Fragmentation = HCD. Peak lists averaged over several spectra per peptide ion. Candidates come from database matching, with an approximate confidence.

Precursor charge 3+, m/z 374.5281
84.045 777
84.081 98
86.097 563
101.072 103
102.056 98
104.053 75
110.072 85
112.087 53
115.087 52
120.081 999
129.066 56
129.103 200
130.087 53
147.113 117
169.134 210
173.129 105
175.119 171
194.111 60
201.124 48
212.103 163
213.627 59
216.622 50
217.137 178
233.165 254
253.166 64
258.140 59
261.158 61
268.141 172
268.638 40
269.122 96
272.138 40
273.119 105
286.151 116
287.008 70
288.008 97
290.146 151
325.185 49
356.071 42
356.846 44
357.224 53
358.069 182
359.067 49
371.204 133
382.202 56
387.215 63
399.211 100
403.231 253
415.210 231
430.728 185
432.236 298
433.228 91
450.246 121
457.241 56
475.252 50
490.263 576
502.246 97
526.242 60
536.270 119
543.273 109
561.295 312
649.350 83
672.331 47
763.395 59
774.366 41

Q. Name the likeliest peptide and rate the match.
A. ERFQASLRD
ID confidence: 0.99

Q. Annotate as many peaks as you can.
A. Imm-F 120.081, Imm-E-H2O 84.045, y4 490.263, Imm-L/I 86.097, precursor^2+ 561.295, RFQ internal 432.236, y3 403.231, b3-H2O 415.210, b2-H2O 268.141, y2 290.146, b2 286.151, b4-H2O 543.273, SL-CO internal 173.129, y2-NH3 273.119, Imm-Q 101.072, a1 102.056, b2-NH3 269.122, Imm-R-NH3 112.087, SLR internal 357.224, SL internal 201.124, y6-NH3 672.331, y2-H2O 272.138

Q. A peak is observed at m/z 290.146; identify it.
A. The peak at m/z 290.146 is y2: the last 2 residues (RD), charge 1+.

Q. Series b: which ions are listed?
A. b2.